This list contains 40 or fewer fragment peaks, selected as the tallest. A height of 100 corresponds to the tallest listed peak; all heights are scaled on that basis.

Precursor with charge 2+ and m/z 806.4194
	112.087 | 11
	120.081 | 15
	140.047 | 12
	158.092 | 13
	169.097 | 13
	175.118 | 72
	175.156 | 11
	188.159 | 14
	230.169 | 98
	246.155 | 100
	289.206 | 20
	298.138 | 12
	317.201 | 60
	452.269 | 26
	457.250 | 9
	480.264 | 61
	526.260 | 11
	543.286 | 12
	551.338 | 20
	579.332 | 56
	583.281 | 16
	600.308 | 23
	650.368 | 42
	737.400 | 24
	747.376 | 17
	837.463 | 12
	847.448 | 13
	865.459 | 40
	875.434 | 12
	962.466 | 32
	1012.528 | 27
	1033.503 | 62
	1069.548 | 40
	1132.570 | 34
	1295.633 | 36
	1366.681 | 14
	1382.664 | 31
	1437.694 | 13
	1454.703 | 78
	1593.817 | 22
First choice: (tmt)-SYVASQFGPAEAR - 99%
Elemental formula: C69[13C]4H111N18[15N]O22
Calculated monoisotopic mass: 1610.8256 Da
Precursor error: -0.8 ppm
Explained intensity: 85%
Backbone bonds with an ion: 10 of 12
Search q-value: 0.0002
Species: Nematostella vectensis
Neutral mass: 1610.824 Da
Order not fixed by the main ion series: P9-E11
Labelled peaks:
- y1, 175.118
- y2, 246.155
- y5, 543.286
- y6, 600.308
- y7, 747.376
- y8, 875.434
- y9, 962.466
- y10, 1033.503
- y11, 1132.570
- y12, 1295.633
- b1, 317.201
- b2, 480.264
- b3, 579.332
- b4, 650.368
- b5, 737.400
- b6, 865.459
- b7, 1012.528
- b8, 1069.548
- b11, 1366.681
- y1-NH3, 158.092
- y5-NH3, 526.260
- y6-NH3, 583.281
- b6-H2O, 847.448
- a1, 289.206
- a2, 452.269
- a3, 551.338
- a6, 837.463
- PA internal, 169.097
- PAE internal, 298.138
- imm R-NH3, 112.087
- imm F, 120.081
- intact tag, 230.169

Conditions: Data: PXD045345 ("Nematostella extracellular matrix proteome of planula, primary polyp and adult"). Origin (species): Nematostella vectensis. Recorded for this sample: material: decellularized mesoglea (extracellular matrix). Protein cleavage by trypsin. Mass spectrometer used: Q Exactive.